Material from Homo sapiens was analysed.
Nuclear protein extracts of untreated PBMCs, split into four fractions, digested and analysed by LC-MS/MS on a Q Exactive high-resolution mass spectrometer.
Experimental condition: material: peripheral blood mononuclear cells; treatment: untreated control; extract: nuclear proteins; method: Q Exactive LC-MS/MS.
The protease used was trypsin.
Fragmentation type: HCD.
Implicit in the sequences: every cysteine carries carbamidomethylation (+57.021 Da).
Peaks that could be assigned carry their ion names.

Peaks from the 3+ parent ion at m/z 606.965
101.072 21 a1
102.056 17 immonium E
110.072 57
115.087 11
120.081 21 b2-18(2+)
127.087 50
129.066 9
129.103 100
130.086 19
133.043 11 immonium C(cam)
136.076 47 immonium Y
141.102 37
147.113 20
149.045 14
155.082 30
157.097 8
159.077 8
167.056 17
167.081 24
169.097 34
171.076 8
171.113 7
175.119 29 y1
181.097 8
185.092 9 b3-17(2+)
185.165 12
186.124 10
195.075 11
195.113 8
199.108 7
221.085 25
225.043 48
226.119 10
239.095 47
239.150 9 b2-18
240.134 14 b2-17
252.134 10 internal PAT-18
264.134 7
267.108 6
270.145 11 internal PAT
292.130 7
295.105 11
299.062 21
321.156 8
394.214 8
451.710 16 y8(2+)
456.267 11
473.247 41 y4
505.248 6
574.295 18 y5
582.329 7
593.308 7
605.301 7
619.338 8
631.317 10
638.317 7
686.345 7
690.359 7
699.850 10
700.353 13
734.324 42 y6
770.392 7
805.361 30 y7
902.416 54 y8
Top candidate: QKEVYPATPACTPSNR - 90%
PTMs: only the fixed ones | Theoretical neutral mass: 1817.8730 Da | Bond coverage: 6 of 15 | Organism: Homo sapiens | Measured neutral mass: 1817.873 Da